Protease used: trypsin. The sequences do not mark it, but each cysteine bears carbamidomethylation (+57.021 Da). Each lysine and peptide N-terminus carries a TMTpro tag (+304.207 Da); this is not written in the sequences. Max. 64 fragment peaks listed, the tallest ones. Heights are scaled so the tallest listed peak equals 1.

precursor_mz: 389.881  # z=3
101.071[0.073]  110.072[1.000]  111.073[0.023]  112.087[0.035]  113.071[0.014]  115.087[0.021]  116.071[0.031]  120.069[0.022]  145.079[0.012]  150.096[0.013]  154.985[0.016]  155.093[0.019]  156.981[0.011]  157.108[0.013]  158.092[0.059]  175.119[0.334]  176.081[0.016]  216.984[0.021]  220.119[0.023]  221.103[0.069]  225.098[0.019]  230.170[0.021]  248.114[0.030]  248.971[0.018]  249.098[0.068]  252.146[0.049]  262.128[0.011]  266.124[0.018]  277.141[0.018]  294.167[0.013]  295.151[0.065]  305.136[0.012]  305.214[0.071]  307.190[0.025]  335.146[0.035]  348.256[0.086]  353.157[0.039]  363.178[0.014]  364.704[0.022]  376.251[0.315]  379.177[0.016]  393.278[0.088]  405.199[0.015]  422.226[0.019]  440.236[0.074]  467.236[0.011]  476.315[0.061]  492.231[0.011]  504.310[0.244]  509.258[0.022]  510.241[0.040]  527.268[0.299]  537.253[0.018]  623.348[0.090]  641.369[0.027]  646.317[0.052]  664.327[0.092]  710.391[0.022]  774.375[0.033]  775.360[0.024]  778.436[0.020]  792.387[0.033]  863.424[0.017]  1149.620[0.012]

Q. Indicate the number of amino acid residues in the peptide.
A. 7 amino acid residues.

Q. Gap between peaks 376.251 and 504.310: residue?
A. The residue matching the gap of 128.059 is glutamine (Q), residue mass 128.059.

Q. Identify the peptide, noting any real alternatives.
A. AQHSQHR - 0.99

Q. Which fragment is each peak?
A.
110.072: immonium H
175.119: y1
376.251: b1
527.268: y4
504.310: b2
664.327: y5
348.256: a1
440.236: y3
101.071: immonium Q
305.214: intact tag
295.151: y2-NH3
476.315: a2
158.092: y1-NH3
646.317: y5-H2O
510.241: y4-NH3
353.157: internal QHS
112.087: immonium R-NH3
335.146: internal QHS-H2O
774.375: y6-H2O
792.387: y6
641.369: b3
775.360: y6-NH3
111.073: immonium H isotope
509.258: y4-H2O
710.391: b4-H2O
364.704: b4 2+
422.226: y3-H2O
225.098: internal HS
266.124: internal QH
157.108: y1-H2O
294.167: y2-H2O

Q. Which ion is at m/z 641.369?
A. The m/z 641.369 peak is b3, meaning the first 3 residues (AQH), charge 1+.